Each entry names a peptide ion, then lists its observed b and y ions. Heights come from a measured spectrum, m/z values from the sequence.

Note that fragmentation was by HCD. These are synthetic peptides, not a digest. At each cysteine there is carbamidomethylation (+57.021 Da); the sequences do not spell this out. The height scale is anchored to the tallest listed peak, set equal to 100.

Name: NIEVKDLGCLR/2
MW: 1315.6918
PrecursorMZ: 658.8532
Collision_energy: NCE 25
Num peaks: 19
175.119 11 y(1)
228.134 65 b(2)
288.203 4 y(2)
357.177 88 b(3)
431.234 3 y(7)²⁺
448.234 9 y(3)
456.245 41 b(4)
480.768 29 y(8)²⁺
505.255 32 y(4)
545.290 86 y(9)²⁺
584.340 4 b(5)
601.832 33 y(10)²⁺
618.339 59 y(5)
699.367 30 b(6)
733.366 88 y(6)
812.451 10 b(7)
861.461 100 y(7)
960.530 81 y(8)
1089.572 99 y(9)

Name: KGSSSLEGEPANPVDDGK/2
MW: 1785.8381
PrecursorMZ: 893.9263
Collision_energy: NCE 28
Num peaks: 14
204.134 43 y(2)
319.161 29 y(3)
434.188 29 y(4)
560.304 14 b(6)
630.309 86 y(6)
689.346 29 b(7)
744.352 14 y(7)
875.411 86 b(9)
912.442 100 y(9)
1043.500 14 b(11)
1098.506 29 y(11)
1157.543 57 b(12)
1227.549 14 y(12)
1468.691 14 b(15)

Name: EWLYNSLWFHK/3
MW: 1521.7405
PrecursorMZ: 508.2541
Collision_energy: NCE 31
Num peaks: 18
147.113 20 y(1)
284.172 56 y(2)
309.163 8 y(4)²⁺
316.129 10 b(2)
365.705 3 y(5)²⁺
409.221 12 y(6)²⁺
429.213 6 b(3)
431.240 45 y(3)
466.243 43 y(7)²⁺
547.775 100 y(8)²⁺
604.317 54 y(9)²⁺
617.319 91 y(4)
706.320 2 b(5)
730.404 39 y(5)
793.352 3 b(6)
817.436 72 y(6)
931.478 93 y(7)
1094.542 18 y(8)

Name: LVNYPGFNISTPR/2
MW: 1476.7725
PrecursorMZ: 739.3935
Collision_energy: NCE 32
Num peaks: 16
175.119 2 y(1)
213.160 25 b(2)
272.172 7 y(2)
327.203 49 b(3)
373.219 3 y(3)
460.251 8 y(4)
490.266 4 b(4)
494.764 22 y(9)²⁺
573.336 3 y(5)
576.296 4 y(10)²⁺
687.378 6 y(6)
834.447 3 y(7)
891.468 11 y(8)
988.521 100 y(9)
1151.584 8 y(10)
1265.627 13 y(11)

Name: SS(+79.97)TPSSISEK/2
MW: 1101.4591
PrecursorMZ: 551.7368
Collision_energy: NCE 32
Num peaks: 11
147.113 16 y(1)
255.038 8 b(2)
276.155 5 y(2)
356.085 7 b(3)
363.187 21 y(3)
374.198 28 y(7)²⁺
424.722 5 y(8)²⁺
563.304 10 y(5)
650.336 28 y(6)
747.388 100 y(7)
848.436 5 y(8)

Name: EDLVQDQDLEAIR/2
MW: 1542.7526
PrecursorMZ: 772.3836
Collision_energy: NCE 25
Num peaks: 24
175.119 19 y(1)
245.077 31 b(2)
288.203 8 y(2)
358.161 76 b(3)
359.240 19 y(3)
457.229 23 b(4)
488.283 15 y(4)
544.273 13 y(9)²⁺
585.288 10 b(5)
593.807 12 y(10)²⁺
601.367 11 y(5)
650.349 7 y(11)²⁺
700.315 4 b(6)
716.394 18 y(6)
828.373 1 b(7)
844.452 21 y(7)
943.400 2 b(8)
959.479 60 y(8)
1056.484 1 b(9)
1087.538 100 y(9)
1185.527 1 b(10)
1186.606 21 y(10)
1256.564 2 b(11)
1299.690 2 y(11)

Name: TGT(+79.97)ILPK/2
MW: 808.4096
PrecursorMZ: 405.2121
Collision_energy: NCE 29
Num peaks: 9
147.113 16 y(1)
159.076 17 b(2)
235.670 3 y(4)²⁺
244.166 100 y(2)
340.090 8 b(3)
357.250 28 y(3)
453.174 2 b(4)
470.334 15 y(4)
708.369 4 y(6)